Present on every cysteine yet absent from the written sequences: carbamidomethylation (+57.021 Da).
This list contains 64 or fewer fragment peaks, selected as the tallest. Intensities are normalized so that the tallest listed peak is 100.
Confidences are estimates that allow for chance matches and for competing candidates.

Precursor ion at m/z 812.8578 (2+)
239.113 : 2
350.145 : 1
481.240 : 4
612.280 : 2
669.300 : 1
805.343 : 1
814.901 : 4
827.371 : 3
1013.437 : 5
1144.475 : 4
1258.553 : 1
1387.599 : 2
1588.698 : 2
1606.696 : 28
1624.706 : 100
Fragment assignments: 827.37 [y5], 1013.44 [y7 +GE], 1144.48 [y8 +M], 239.11 [b2 +HT], 481.24 [b4 +EL], 612.28 [b5 +M], 669.30 [b6 +G], 350.15 [b3-H2O], 1624.71 [parent]
Candidate sequences:
- HTELMGEYYYYR	90%
Modified residues: none
Elemental formula: C75H101N17O22S
Mass error: -1.1 ppm
Backbone bonds with an ion: 5 of 11
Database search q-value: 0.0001
Protein's organism: Mus musculus
Termini: one end was not made by the enzyme

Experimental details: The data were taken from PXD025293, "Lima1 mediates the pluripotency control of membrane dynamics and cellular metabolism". The biological material was derived from Mus musculus. Digestion enzyme: trypsin. Acquisition was done on timsTOF Pro. These are deconvoluted peaks, so an ion of higher charge, the precursor included, can appear at its 1+ m/z.